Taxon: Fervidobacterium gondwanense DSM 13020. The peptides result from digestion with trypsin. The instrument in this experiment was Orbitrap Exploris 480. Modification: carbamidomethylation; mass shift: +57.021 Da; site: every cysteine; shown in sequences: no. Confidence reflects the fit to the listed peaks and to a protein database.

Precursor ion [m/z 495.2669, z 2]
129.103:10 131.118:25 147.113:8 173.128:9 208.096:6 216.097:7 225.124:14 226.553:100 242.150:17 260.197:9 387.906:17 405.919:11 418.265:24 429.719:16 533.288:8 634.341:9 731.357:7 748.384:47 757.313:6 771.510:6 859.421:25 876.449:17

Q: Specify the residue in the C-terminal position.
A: The residue is lysine (K).

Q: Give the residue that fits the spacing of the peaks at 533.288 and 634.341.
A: The gap amounts to 101.053; the matching residue is threonine (T) at residue mass 101.048.

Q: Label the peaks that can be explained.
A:
m/z 147.113: y1
m/z 260.197: y2
m/z 418.265: y4
m/z 533.288: y5
m/z 634.341: y6
m/z 748.384: y7
m/z 876.449: y8
m/z 242.150: b2
m/z 129.103: y1-H2O
m/z 731.357: y7-NH3
m/z 859.421: y8-NH3
m/z 429.719: y8-H2O++
m/z 225.124: b2-NH3
m/z 216.097: int NT

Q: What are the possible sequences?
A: IQNTDGTLK
Confidence in the match: 99%

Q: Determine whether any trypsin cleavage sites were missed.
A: It has none.